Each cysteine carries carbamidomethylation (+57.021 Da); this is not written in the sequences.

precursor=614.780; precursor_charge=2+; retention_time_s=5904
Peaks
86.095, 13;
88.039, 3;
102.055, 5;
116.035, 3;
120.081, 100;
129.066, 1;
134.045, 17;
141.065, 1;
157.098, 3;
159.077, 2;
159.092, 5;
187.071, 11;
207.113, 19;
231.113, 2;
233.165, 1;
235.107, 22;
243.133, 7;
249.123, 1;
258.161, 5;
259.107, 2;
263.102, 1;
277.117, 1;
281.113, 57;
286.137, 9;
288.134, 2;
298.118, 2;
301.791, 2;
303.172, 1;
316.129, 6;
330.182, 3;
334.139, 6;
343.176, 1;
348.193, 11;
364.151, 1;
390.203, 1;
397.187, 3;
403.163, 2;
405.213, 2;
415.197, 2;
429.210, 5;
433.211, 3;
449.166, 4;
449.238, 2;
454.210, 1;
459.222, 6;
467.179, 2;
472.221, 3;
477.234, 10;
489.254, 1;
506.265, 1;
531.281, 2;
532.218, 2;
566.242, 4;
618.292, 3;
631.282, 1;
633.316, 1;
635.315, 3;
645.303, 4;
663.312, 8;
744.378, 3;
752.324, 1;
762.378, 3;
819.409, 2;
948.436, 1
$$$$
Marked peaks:
134.045: y_1+
281.113: y_2+
467.179: y_4+
566.242: y_5+
752.324: y_6+
235.107: b_2+
348.193: b_3+
477.234: b_4+
663.312: b_5+
762.378: b_6+
819.409: b_7+
948.436: b_8+
116.035: y_1-H2O+
263.102: y_2-H2O+
449.166: y_4-H2O+
330.182: b_3-H2O+
459.222: b_4-H2O+
645.303: b_5-H2O+
744.378: b_6-H2O+
207.113: a_2+
449.238: a_4+
635.315: a_5+
157.098: internal-VG
159.077: internal-GE-CO
187.071: internal-GE
243.133: internal-IE
249.123: internal-EF-CO
259.107: internal-EF-H2O
277.117: internal-EF
286.137: internal-VGE
288.134: internal-EW-CO
298.118: internal-EW-H2O
316.129: internal-EW
334.139: internal-GEF
343.176: internal-WVG
390.203: internal-FIE
397.187: internal-EWV-H2O
415.197: internal-EWV
429.210: internal-IEW
433.211: internal-VGEF
472.221: internal-EWVG
86.095: Imm-L/I
88.039: Imm-D
102.055: Imm-E
120.081: Imm-F
159.092: Imm-W
Candidates:
- SFIEWVGEFD: 99%
Molecular formula: C59H77N11O18 | Calculated monoisotopic mass: 1227.5448 Da | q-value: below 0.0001 | Protein: Rab GDP dissociation inhibitor (SMACR_01701, A0A8S9A132) | Protein positions: 152-161 | Protein's organism: Sordaria macrospora | Observed mass: 1227.545 Da | Peptide ends: one end was not made by the enzyme | Stretches of unproven order: S1-F2

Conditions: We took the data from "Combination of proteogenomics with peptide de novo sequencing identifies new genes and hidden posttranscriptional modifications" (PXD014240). Species: Sordaria macrospora. The sample: strain: R19027 (wild type); genotype: wild type; genome: PRJNA391581; material: mycelium; time: 7 days; medium: BMM liquid medium; method: trypsin digestion, pH 8. Proteins were proteolysed with trypsin.